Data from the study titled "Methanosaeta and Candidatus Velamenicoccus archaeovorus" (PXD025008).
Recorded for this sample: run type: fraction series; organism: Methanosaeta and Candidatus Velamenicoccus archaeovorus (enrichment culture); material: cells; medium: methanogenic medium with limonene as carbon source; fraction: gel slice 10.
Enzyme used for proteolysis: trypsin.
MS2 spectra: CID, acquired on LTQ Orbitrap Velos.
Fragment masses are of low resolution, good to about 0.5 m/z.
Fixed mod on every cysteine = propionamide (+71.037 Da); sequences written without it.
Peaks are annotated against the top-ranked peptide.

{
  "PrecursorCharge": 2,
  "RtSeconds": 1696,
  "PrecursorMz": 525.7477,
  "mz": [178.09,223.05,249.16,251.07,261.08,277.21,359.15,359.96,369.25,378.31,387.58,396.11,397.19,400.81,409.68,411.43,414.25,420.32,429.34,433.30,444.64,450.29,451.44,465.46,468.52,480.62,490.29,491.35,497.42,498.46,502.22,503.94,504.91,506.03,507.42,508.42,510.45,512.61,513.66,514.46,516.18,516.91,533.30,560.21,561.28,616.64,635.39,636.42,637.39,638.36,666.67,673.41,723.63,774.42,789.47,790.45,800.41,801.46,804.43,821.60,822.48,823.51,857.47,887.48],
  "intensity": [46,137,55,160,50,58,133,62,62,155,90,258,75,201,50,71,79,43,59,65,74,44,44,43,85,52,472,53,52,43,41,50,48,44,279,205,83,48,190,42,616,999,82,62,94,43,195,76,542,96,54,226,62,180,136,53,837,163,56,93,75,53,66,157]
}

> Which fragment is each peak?
433.30  y4
490.29  y5
637.39  y6
800.41  y7
400.81  y7 2+
887.48  y8
251.07  b2
414.25  b3
561.28  b4
396.11  b3-H2O
223.05  a2
533.30  a4
516.91  precursor-H2O 2+
491.35  y5 isotope
638.36  y6 isotope
801.46  y7 isotope

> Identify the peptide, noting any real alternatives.
YSYFGSQAK [99%]

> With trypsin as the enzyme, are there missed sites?
Missed sites: 0.